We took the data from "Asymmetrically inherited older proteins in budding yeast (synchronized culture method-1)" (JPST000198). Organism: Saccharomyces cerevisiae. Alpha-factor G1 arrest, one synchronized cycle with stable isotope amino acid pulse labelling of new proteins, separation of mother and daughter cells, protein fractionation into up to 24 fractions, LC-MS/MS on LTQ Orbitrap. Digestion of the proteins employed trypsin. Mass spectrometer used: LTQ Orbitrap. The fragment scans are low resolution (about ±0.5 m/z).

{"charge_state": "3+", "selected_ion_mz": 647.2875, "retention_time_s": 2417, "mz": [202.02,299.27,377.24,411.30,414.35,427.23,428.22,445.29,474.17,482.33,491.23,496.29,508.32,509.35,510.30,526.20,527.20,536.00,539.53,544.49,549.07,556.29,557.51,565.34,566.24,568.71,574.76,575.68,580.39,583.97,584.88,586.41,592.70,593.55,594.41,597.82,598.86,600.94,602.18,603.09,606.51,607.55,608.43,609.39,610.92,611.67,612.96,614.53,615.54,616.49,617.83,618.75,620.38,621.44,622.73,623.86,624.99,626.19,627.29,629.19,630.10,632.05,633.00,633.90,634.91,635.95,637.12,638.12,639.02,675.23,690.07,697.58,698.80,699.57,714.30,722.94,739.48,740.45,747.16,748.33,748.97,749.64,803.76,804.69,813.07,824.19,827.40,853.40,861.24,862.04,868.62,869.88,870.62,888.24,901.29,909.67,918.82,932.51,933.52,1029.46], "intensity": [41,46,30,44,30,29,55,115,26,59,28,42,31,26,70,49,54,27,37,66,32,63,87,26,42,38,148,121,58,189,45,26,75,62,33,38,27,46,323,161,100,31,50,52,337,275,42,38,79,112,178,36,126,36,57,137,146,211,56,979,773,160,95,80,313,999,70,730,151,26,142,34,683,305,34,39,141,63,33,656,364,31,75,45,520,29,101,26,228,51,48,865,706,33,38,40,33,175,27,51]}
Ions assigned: 496.29 -> y_4; 827.40 -> y_7 +SED; 1029.46 -> y_9 +SD; 583.97 -> y_10^2+ +H; 698.80 -> y_12^2+ +TE; 748.33 -> y_13^2+ +V; 813.07 -> y_14^2+ +E; 869.88 -> y_15^2+ +N; 202.02 -> b_2 +SN; 445.29 -> b_4 +NE; 557.51 -> b_10^2+; 739.48 -> y_13-H2O^2+
Potential peptides: {"SNNEVTEHSDSEDLTEK[Label:13C(6)]": "firm"}
Modifications: a heavy SILAC label on K17 | Chemical formula: C70[13C]6H120N22O37 | Bonds covered: 8 of 16 | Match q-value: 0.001 | Protein: Altered inheritance of mitochondria protein 21 (AIM21, P40563) | Position in protein: 175-191 | Measured neutral mass: 1938.841 Da | Order not shown by the fragments: S1-N2, T6-E7, S9-D10, S11-D13, L14-K17